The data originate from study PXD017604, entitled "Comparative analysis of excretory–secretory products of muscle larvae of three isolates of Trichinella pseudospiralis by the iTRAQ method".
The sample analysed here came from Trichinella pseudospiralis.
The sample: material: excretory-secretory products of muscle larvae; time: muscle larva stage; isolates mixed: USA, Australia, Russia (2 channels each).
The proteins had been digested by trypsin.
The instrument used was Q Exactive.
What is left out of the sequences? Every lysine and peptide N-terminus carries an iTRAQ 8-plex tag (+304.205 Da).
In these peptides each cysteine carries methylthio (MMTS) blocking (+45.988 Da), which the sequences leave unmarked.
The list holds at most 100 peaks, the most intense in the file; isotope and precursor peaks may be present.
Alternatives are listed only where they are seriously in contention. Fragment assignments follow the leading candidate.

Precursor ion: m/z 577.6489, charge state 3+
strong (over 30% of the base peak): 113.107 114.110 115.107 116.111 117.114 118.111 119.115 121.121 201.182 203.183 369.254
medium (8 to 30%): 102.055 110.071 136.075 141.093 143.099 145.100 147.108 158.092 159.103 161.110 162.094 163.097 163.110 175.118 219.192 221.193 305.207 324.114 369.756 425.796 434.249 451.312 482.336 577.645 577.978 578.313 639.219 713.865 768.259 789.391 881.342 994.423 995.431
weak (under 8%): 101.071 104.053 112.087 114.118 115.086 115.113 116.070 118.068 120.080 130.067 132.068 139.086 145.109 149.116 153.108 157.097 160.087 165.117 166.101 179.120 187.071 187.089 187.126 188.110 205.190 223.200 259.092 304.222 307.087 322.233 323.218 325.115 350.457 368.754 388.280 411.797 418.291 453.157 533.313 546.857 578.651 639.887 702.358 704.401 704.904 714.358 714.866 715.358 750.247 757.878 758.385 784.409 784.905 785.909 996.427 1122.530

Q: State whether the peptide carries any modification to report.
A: No reportable modification.

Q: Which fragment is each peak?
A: 175.118 -> y(1) +R; 324.114 -> y(2) +C; 453.157 -> y(3) +E; 639.219 -> y(5) +GE; 768.259 -> y(6) +E; 881.342 -> y(7) +L; 994.423 -> y(8) +L; 369.254 -> b(1)²⁺ +K; 425.796 -> b(2)²⁺ +L; 482.336 -> b(3)²⁺ +L; 546.857 -> b(4)²⁺ +E; 639.887 -> b(6)²⁺ +GE; 704.401 -> b(7)²⁺ +E; 158.092 -> y(1)-NH3; 307.087 -> y(2)-NH3; 750.247 -> y(6)-H2O; 577.645 -> precursor³⁺; 102.055 -> imm E; 112.087 -> imm R-NH3; 305.207 -> whole tag; 113.107 -> tag reporter; 114.110 -> tag reporter; 114.118 -> tag reporter; 115.107 -> tag reporter; 115.113 -> tag reporter; 116.111 -> tag reporter; 117.114 -> tag reporter; 118.111 -> tag reporter; 119.115 -> tag reporter; 121.121 -> tag reporter; 325.115 -> y(2) 13C; 369.756 -> b(1)²⁺ 13C; 577.978 -> precursor³⁺ 13C; 578.313 -> precursor³⁺ 13C2; 578.651 -> precursor³⁺ 13C3; 704.904 -> b(7)²⁺ 13C; 995.431 -> y(8) 13C; 996.427 -> y(8) 13C2

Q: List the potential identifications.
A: KLLEGEECR, probability 99%

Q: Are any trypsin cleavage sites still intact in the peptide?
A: Cleavage was missed after K1, for a total of 1.

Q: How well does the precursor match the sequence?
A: The calculated m/z is 577.6512, so the error is -3.9 ppm.